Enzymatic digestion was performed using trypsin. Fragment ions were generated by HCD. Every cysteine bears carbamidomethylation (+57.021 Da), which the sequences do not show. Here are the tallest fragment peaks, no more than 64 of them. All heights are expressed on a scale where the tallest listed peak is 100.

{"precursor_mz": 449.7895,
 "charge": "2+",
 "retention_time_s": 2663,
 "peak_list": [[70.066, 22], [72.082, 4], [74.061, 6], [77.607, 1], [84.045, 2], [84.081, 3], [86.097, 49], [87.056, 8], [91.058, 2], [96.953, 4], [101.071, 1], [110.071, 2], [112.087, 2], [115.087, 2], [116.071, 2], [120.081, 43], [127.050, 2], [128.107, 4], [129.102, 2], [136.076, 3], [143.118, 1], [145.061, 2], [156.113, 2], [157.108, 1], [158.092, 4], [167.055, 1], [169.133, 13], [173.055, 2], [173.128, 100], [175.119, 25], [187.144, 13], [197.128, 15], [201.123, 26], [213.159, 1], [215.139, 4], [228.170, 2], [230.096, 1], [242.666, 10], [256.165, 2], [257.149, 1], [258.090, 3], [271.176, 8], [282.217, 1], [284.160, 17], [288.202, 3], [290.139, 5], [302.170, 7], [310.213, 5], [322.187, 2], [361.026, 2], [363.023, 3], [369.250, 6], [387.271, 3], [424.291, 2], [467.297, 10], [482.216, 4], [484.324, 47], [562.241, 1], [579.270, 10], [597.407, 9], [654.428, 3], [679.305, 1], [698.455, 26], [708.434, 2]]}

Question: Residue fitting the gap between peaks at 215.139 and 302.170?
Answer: It works out to 87.031, which fits serine (S) (residue mass 87.032).

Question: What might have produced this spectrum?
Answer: TISLPVLR
Confidence in the match: 0.98

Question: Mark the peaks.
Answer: internal IS-28 (173.128); L/I immonium (86.097); y4 (484.324); internal IS (201.123); y1 (175.119); P immonium (70.066); b3-18 (284.160); b2-18 (197.128); a2 (187.144); y4^2+ (242.666); y4-17 (467.297); y5 (597.407); y2-17 (271.176); b3 (302.170); a1 (74.061); internal LPV (310.213); V immonium (72.082); y1-17 (158.092); b2 (215.139); y2 (288.202); y3 (387.271); R-17 immonium (112.087); internal VL (213.159); y1-18 (157.108)

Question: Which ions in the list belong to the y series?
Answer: y1, y2, y3, y4 and y5.

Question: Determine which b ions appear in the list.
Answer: b2 and b3.

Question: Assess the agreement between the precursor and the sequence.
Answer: The computed m/z is 449.7897; the error is therefore -0.3 ppm.

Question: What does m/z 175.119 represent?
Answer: The identity of the m/z 175.119 peak is y1: the last residue (R), charge 1+.